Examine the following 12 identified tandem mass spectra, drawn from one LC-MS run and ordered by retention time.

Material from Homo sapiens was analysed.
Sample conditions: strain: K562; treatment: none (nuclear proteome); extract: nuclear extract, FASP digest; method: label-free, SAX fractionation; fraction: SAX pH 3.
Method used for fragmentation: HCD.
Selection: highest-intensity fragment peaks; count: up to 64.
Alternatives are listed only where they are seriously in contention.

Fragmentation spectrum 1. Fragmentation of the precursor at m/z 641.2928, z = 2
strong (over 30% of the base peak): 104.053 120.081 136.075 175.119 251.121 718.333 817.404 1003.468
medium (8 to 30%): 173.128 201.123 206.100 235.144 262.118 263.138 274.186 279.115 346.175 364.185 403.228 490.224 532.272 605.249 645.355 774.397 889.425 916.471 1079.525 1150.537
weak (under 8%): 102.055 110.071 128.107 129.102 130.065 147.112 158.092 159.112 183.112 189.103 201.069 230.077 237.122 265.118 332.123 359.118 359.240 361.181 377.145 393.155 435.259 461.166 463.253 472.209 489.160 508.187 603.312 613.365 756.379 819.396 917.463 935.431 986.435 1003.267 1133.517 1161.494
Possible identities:
1. MFNDEIEEVR: 99%
Peak annotations: 175.12 y1 +R, 274.19 y2 +V, 403.23 y3 +E, 532.27 y4 +E, 645.36 y5 +I, 774.40 y6 +E, 889.43 y7 +D, 1003.47 y8 +N, 1150.54 y9 +F, 279.12 b2 +MF, 393.16 b3 +N, 508.19 b4 +D, 158.09 y1-NH3, 756.38 y6-H2O, 986.44 y8-NH3, 1133.52 y9-NH3, 251.12 a2, 230.08 internal-ND, 262.12 internal-FN, 359.12 internal-NDE, 377.15 internal-FND, 102.06 E immonium, 104.05 M immonium, 120.08 F immonium

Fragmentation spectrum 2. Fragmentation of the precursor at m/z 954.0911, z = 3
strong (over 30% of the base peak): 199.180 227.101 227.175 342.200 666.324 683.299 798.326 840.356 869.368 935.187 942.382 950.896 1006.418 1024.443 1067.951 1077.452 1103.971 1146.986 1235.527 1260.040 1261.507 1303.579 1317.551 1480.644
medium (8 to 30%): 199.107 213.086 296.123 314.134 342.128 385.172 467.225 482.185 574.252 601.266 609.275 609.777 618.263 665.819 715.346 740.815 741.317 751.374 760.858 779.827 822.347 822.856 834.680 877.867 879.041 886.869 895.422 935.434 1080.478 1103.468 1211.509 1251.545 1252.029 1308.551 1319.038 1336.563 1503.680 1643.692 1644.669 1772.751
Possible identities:
1. ILDPESASFQEYGSTGTAHADSEYER: 99%
Peak annotations: 467.23 y3 +YER, 683.30 y5 +SE, 798.33 y6 +D, 869.37 y7 +A, 1006.42 y8 +H, 1077.45 y9 +A, 1235.53 y11 +GT, 618.26 y11^2+, 1336.56 y12 +T, 1480.64 y14 +GS, 740.82 y14^2+, 1643.69 y15 +Y, 822.35 y15^2+, 1772.75 y16 +E, 886.87 y16^2+, 950.90 y17^2+ +Q, 1024.44 y18^2+ +F, 1067.95 y19^2+ +S, 1103.47 y20^2+ +A, 1146.99 y21^2+ +S, 1211.51 y22^2+ +E, 1260.04 y23^2+ +P, 840.36 y23^3+, 1317.55 y24^2+ +D, 227.18 b2 +IL, 342.20 b3 +D, 877.87 y16-H2O^2+, 942.38 y17-NH3^2+, 1308.55 y24-H2O^2+, 1080.48 b21-H2O^2+, 199.18 a2, 199.11 internal-PE-CO, 213.09 internal-DP, 227.10 internal-PE, 296.12 internal-PES-H2O, 314.13 internal-PES, 342.13 internal-DPE, 385.17 internal-PESA, 741.32 y14^2+ isotope, 822.86 y15^2+ isotope, 1103.97 y20^2+ isotope

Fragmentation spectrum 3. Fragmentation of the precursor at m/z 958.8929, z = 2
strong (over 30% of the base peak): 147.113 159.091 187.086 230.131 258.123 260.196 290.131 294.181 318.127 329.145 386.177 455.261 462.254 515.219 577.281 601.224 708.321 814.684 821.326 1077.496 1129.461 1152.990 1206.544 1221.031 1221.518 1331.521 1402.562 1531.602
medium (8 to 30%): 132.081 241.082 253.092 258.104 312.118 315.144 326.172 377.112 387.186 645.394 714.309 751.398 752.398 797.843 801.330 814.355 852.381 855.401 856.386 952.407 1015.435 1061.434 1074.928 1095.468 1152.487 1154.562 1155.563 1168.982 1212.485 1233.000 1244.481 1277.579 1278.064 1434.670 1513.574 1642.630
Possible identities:
1. AWQEASDNC[Carbamidomethyl]FMDSDIK: 99%
Peak annotations: 147.11 y1 +K, 260.20 y2 +I, 462.25 y4 +SD, 577.28 y5 +D, 708.32 y6 +M, 1129.46 y9 +NC[Carbamidomethyl]F, 1244.48 y10 +D, 1331.52 y11 +S, 1402.56 y12 +A, 1531.60 y13 +E, 258.12 b2 +AW, 386.18 b3 +Q, 515.22 b4 +E, 1513.57 y13-H2O, 1642.63 y14-NH3, 821.33 y14-H2O^2+, 230.13 a2, 315.14 internal-WQ, 329.15 internal-QEA, 159.09 W immonium

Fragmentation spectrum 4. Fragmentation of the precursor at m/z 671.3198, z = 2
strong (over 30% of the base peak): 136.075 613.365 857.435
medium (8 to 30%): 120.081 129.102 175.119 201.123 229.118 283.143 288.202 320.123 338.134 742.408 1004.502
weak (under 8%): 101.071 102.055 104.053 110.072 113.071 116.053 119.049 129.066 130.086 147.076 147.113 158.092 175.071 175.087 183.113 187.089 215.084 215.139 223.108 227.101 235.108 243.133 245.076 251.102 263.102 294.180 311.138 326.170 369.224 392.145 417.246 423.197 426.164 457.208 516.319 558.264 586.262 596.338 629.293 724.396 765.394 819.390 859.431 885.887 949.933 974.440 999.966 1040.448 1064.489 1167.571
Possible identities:
1. SSYFDEPVELR: 99%
Peak annotations: 175.12 y1 +R, 288.20 y2 +L, 417.25 y3 +E, 516.32 y4 +V, 613.37 y5 +P, 742.41 y6 +E, 857.44 y7 +D, 1004.50 y8 +F, 1167.57 y9 +Y, 175.07 b2 +SS, 338.13 b3 +Y, 158.09 y1-NH3, 596.34 y5-NH3, 724.40 y6-H2O, 320.12 b3-H2O, 147.08 a2, 201.12 internal-VE-CO, 215.14 internal-EL-CO, 223.11 internal-SY-CO, 227.10 internal-EP, 229.12 internal-VE, 235.11 internal-FD-CO, 243.13 internal-EL, 245.08 internal-DE, 251.10 internal-SY, 263.10 internal-FD, 283.14 internal-YF-CO, 311.14 internal-YF, 326.17 internal-EPV, 392.15 internal-FDE, 426.16 internal-YFD, 102.06 E immonium, 120.08 F immonium, 136.08 Y immonium

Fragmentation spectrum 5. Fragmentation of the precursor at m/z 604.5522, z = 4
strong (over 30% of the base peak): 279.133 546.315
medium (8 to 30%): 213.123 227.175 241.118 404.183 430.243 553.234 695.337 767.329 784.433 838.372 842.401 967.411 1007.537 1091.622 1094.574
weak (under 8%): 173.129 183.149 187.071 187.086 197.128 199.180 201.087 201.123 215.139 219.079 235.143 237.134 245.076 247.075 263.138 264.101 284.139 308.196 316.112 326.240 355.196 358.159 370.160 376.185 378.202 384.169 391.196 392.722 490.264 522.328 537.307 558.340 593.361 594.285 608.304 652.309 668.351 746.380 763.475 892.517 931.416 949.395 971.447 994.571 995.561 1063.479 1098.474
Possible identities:
1. VHSNDVDAEIEDPPIPEKPWK: 99%
Peak annotations: 430.24 y3 +PWK, 558.34 y4 +K, 784.43 y6 +PE, 392.72 y6^2+, 994.57 y8 +PI, 1091.62 y9 +P, 546.32 y9^2+, 668.35 y11^2+ +ED, 237.13 b2 +VH, 553.23 b5 +SND, 652.31 b6 +V, 767.33 b7 +D, 384.17 b7^2+, 838.37 b8 +A, 967.41 b9 +E, 537.31 y9-H2O^2+, 949.40 b9-H2O, 1063.48 b10-NH3, 308.20 internal-PPI, 316.11 internal-DAE, 355.20 internal-PEK, 358.16 internal-IED

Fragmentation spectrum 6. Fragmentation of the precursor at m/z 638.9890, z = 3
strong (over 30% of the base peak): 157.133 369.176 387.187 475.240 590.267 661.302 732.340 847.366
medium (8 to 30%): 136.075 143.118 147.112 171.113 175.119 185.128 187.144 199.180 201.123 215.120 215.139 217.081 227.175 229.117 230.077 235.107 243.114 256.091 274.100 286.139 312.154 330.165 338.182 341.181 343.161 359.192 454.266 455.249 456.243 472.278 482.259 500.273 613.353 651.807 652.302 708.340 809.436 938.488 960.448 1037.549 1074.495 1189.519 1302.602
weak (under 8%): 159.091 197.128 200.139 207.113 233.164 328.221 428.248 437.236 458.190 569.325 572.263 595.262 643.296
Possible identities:
1. LGDTIILDNLDAAN[Deamidated]HYR: 99%
Peak annotations: 175.12 y1 +R, 338.18 y2 +Y, 475.24 y3 +H, 590.27 y4 +N[Deamidated], 661.30 y5 +A, 732.34 y6 +A, 847.37 y7 +D, 960.45 y8 +L, 1074.50 y9 +N, 1189.52 y10 +D, 595.26 y10^2+, 1302.60 y11 +L, 651.81 y11^2+, 708.34 y12^2+ +I, 171.11 b2 +LG, 286.14 b3 +D, 387.19 b4 +T, 500.27 b5 +I, 613.35 b6 +I, 643.30 y11-NH3^2+, 369.18 b4-H2O, 482.26 b5-H2O, 938.49 b9-NH3, 143.12 a2, 359.19 a4, 472.28 a5, 187.14 internal-TI-CO, 197.13 internal-TI-H2O, 199.18 internal-II-CO, 201.12 internal-LD-CO, 215.14 internal-TI, 217.08 internal-DT, 227.18 internal-II, 229.12 internal-LD, 230.08 internal-DN, 256.09 internal-GDT-H2O, 274.10 internal-GDT, 312.15 internal-DTI-H2O, 328.22 internal-TII, 330.17 internal-DTI, 343.16 internal-LDN, 456.24 internal-ILDN, 458.19 internal-DNLD, 136.08 Y immonium

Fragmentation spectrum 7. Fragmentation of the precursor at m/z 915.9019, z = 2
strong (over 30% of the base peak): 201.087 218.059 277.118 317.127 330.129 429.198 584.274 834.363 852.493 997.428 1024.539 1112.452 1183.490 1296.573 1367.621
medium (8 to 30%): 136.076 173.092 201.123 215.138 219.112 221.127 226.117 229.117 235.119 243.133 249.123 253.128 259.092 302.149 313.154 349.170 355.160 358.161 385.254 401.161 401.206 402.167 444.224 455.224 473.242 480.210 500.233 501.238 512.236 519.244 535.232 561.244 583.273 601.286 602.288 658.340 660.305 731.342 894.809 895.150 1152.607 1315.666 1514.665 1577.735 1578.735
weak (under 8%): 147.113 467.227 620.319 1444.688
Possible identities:
1. GC[Carbamidomethyl]VFAIADYPEQMSDK: 99%
Peak annotations: 147.11 y1 +K, 349.17 y3 +SD, 480.21 y4 +M, 834.36 y7 +PEQ, 1112.45 y9 +DY, 1183.49 y10 +A, 1296.57 y11 +I, 1367.62 y12 +A, 1514.67 y13 +F, 218.06 b2 +GC[Carbamidomethyl], 317.13 b3 +V, 535.23 b5 +FA, 355.16 internal-PEQ, 136.08 Y immonium

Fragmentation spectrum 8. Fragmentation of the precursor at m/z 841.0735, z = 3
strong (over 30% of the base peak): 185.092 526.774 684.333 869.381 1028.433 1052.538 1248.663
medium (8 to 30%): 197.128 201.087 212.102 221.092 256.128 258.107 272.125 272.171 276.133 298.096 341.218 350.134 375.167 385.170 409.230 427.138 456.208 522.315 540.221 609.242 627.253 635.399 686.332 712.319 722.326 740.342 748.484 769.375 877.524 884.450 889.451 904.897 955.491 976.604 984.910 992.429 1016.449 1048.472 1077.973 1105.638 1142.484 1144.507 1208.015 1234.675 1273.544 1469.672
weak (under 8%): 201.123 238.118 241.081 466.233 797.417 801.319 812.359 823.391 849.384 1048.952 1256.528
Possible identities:
1. C[Carbamidomethyl]HELSIEFQEPVPASIPNYYK: 99%
Peak annotations: 684.33 y5, 797.42 y6 +I, 884.45 y7 +S, 955.49 y8 +A, 1052.54 y9 +P, 526.77 y9^2+, 1248.66 y11 +PV, 298.10 b2 +C[Carbamidomethyl]H, 427.14 b3 +E, 540.22 b4 +L, 627.25 b5 +S, 740.34 b6 +I, 869.38 b7 +E, 1016.45 b8 +F, 1144.51 b9 +Q, 1273.54 b10 +E, 1469.67 b12 +PV, 456.21 y3-NH3, 609.24 b5-H2O, 722.33 b6-H2O, 1256.53 b10-NH3, 197.13 internal-PV, 201.12 internal-LS, 212.10 internal-PN, 238.12 internal-PAS-H2O, 256.13 internal-PAS, 258.11 internal-QE, 276.13 internal-FQ, 375.17 internal-PNY

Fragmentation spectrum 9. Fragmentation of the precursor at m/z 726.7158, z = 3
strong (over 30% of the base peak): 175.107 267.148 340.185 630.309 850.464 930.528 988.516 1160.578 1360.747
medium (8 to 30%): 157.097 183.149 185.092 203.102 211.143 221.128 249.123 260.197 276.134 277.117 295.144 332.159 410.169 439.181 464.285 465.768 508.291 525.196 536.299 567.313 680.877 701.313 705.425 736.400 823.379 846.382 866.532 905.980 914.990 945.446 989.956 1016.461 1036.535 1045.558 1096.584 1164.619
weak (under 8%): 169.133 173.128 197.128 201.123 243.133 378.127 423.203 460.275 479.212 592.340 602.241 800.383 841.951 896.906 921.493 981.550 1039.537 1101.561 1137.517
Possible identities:
1. TTFEPLEPVKDTDIQGFLK: 99%
Peak annotations: 260.20 y2 +LK, 464.29 y4 +GF, 592.34 y5 +Q, 705.43 y6 +I, 921.49 y8 +TD, 1036.54 y9 +D, 1164.62 y10 +K, 1360.75 y12 +PV, 680.88 y12^2+, 850.46 y15^2+ +PLE, 914.99 y16^2+ +E, 988.52 y17^2+ +F, 203.10 b2 +TT, 479.21 b4 +FE, 736.40 y13-H2O^2+, 841.95 y15-NH3^2+, 905.98 y16-H2O^2+, 185.09 b2-H2O, 332.16 b3-H2O, 800.38 b7-H2O, 175.11 a2, 169.13 internal-PV-CO, 183.15 internal-PL-CO, 197.13 internal-PV, 211.14 internal-PL, 221.13 internal-TF-CO, 243.13 internal-LE, 249.12 internal-TF, 277.12 internal-FE, 340.19 internal-EPL
Looks chimeric with: AGFFLPPDEYVVTDPEQEK, charge 3, m/z 727.68; its peaks: 276.13 b3, 423.20 b4, 630.31 y5, 846.38 y7, 945.45 y8, 1137.52 b10

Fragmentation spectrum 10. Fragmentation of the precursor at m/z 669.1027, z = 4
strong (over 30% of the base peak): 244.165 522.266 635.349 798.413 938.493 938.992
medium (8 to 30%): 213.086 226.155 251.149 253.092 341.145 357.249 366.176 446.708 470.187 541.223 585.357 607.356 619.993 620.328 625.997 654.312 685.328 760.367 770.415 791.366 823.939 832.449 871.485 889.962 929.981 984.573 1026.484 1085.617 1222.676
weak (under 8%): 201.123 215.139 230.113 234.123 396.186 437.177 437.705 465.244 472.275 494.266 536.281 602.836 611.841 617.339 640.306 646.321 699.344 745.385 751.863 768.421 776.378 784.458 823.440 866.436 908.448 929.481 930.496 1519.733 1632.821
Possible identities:
1. IHDVGLYPDQEAIHTLSAQLDLPK: 99%
Peak annotations: 244.17 y2 +PK, 357.25 y3 +L, 472.28 y4 +D, 585.36 y5 +L, 784.46 y7 +AQ, 871.49 y8 +S, 984.57 y9 +L, 1085.62 y10 +T, 1222.68 y11 +H, 611.84 y11^2+, 768.42 y14^2+ +EAI, 832.45 y15^2+ +Q, 889.96 y16^2+ +D, 938.49 y17^2+ +P, 626.00 y17^3+, 251.15 b2 +IH, 366.18 b3 +D, 465.24 b4 +V, 522.27 b5 +G, 635.35 b6 +L, 798.41 b7 +Y, 226.16 y2-H2O, 602.84 y11-H2O^2+, 823.44 y15-H2O^2+, 823.94 y15-NH3^2+, 929.48 y17-H2O^2+, 929.98 y17-NH3^2+, 617.34 b6-H2O, 607.36 a6, 770.42 a7, 201.12 internal-LS, 213.09 internal-PD, 215.14 internal-TL, 253.09 internal-HD, 341.15 internal-PDQ, 470.19 internal-PDQE, 541.22 internal-PDQEA, 654.31 internal-PDQEAI, 938.99 y17^2+ isotope

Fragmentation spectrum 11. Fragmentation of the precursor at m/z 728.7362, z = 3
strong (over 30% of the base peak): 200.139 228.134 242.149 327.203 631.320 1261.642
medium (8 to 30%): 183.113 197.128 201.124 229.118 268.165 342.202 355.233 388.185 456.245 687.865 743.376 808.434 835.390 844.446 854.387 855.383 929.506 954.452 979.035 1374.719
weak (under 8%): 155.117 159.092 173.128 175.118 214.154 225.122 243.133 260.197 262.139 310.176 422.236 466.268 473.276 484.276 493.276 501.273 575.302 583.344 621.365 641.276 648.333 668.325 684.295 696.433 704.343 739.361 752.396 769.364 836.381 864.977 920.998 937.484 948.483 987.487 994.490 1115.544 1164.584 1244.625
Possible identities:
1. NLVELLQLPGLEEDKAFQK: 99%
Peak annotations: 422.24 y3 +FQK, 493.28 y4 +A, 621.37 y5 +K, 994.49 y8 +EED, 1164.58 y10 +GL, 1261.64 y11 +P, 631.32 y11^2+, 1374.72 y12 +L, 687.87 y12^2+, 808.43 y14^2+ +LQ, 864.98 y15^2+ +L, 929.51 y16^2+ +E, 979.04 y17^2+ +V, 228.13 b2 +NL, 327.20 b3 +V, 456.25 b4 +E, 1244.63 y11-NH3, 743.38 y13-NH3^2+, 921.00 y16-NH3^2+, 310.18 b3-NH3, 200.14 a2, 201.12 internal-VE-CO, 214.15 internal-LQ-CO, 225.12 internal-EL-H2O, 229.12 internal-VE, 242.15 internal-LQ, 243.13 internal-EL, 268.17 internal-LPG, 342.20 internal-LVE, 355.23 internal-LLQ, 484.28 internal-ELLQ, 641.28 internal-PGLEED

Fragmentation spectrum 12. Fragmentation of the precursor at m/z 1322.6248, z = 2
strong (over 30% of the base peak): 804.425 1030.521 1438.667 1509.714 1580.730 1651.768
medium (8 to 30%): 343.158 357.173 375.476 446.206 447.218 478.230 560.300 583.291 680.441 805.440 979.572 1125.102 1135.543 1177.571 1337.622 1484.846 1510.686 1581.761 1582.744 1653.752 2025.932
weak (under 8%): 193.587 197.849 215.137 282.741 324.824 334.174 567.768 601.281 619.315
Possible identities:
1. YVGDAIC[Carbamidomethyl]TIAAATC[Carbamidomethyl]FPEPFINEGK: 90%
Peak annotations: 447.22 y4, 560.30 y5 +I, 804.43 y7 +PF, 1030.52 y9 +PE, 1177.57 y10 +F, 1337.62 y11 +C[Carbamidomethyl], 1438.67 y12 +T, 1509.71 y13 +A, 1580.73 y14 +A, 1651.77 y15 +A, 2025.93 y18 +C[Carbamidomethyl]TI, 619.32 b6, 1135.54 b11, 215.14 internal-TI, 343.16 internal-VGDA, 357.17 internal-INE, 446.21 internal-AIC[Carbamidomethyl]T